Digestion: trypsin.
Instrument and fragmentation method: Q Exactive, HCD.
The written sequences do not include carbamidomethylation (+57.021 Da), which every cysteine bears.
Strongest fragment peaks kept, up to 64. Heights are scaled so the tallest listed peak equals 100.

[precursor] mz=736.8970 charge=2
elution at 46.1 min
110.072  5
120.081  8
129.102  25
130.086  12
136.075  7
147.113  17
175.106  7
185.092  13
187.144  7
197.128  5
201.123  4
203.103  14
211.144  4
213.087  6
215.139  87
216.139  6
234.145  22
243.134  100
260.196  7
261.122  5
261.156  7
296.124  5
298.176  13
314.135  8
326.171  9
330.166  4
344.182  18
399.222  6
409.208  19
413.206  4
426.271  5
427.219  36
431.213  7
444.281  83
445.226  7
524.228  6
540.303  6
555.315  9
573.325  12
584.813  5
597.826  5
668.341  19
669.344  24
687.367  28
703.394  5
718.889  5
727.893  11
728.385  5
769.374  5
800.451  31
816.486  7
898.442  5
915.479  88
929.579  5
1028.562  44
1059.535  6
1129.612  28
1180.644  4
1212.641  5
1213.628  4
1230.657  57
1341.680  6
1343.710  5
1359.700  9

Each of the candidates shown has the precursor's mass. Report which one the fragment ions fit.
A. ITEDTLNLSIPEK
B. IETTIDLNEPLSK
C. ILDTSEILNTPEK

Chosen: B (IETTIDLNEPLSK). How many b and y ions match? 7 for A, 14 for B and 2 for C.

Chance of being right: 0.99
Matched peaks: 147.113 y1; 234.145 y2; 444.281 y4; 573.325 y5; 687.367 y6; 800.451 y7; 915.479 y8; 1028.562 y9; 1129.612 y10; 1230.657 y11; 1359.700 y12; 243.134 b2; 344.182 b3; 445.226 b4; 129.102 y1-H2O; 130.086 y1-NH3; 426.271 y4-H2O; 555.315 y5-H2O; 1212.641 y11-H2O; 1213.628 y11-NH3; 1341.680 y12-H2O; 326.171 b3-H2O; 427.219 b4-H2O; 540.303 b5-H2O; 215.139 a2; 727.893 parent-H2O++; 728.385 parent-NH3++; 185.092 internal TT-H2O; 201.123 internal LS; 203.103 internal TT; 211.144 internal PL; 298.176 internal PLS; 330.166 internal TID; 431.213 internal TTID